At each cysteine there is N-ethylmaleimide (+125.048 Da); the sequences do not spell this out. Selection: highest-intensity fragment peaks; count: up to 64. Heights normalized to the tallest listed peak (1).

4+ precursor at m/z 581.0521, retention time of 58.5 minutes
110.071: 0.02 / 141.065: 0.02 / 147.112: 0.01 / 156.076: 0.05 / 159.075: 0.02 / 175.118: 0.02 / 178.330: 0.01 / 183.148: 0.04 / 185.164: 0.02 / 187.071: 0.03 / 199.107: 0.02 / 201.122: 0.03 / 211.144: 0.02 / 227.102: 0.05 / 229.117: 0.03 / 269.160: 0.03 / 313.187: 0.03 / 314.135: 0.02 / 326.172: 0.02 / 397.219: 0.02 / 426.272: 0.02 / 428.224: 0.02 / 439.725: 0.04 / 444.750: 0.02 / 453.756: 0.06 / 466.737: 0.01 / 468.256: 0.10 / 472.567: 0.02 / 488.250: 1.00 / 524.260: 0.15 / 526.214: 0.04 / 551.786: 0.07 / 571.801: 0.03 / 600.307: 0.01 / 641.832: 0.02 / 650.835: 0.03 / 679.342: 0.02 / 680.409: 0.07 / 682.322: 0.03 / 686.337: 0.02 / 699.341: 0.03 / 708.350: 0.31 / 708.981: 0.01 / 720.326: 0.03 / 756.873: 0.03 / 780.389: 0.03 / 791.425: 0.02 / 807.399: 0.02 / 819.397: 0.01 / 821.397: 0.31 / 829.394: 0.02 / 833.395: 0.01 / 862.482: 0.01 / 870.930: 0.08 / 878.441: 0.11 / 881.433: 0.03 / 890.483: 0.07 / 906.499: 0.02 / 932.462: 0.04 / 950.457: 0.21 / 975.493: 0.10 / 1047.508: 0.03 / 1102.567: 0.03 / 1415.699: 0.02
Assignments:
156.076: y1 +H
269.160: y2 +L
397.219: y3 +Q
468.256: y4 +A
680.409: y6 +VL
906.499: y8 +PE
453.756: y8^2
199.107: b2 +TP
791.425: b7
890.483: b8 +V
1102.567: b10 +PD
551.786: b10^2
600.307: b11^2 +P
650.835: b12^2 +T
1415.699: b13 +D
708.350: b13^2
472.567: b13^3
756.873: b14^2 +P
821.397: b15^2 +E
870.930: b16^2 +V
444.750: y8-18^2
641.832: b12-18^2
699.341: b13-18^2
313.187: internal LAQ
314.135: internal DPT
326.172: internal PEV
426.272: internal LAQL
526.214: internal PDPTD
110.071: Imm-H
Proposed peptides:
#1 TPTTRPHVPDPTDPEVLAQLH (confident, 99%)
Mods: none; Molecular formula: C102H161N29O33; Calculated mass: 2320.1812 Da; Precursor mass error: -0.8 ppm; Matched intensity: 41%; Termini: one end was not made by the enzyme; Order not fixed by the main ion series: T1-P2, T3-H7, P9-D10

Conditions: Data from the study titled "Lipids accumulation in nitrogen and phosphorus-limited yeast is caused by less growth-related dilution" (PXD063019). Species listed for the study: Yarrowia lipolytica and Rhodotorula toruloides. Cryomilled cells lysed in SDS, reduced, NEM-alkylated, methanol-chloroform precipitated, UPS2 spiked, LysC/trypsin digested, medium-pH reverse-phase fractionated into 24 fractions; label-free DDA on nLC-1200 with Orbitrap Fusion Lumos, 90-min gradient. Experimental condition: strain: IFO0880; material: cells; method: label-free data-dependent acquisition, Orbitrap Fusion Lumos. Proteins were subjected to digestion with trypsin. Spectra were acquired by HCD fragmentation.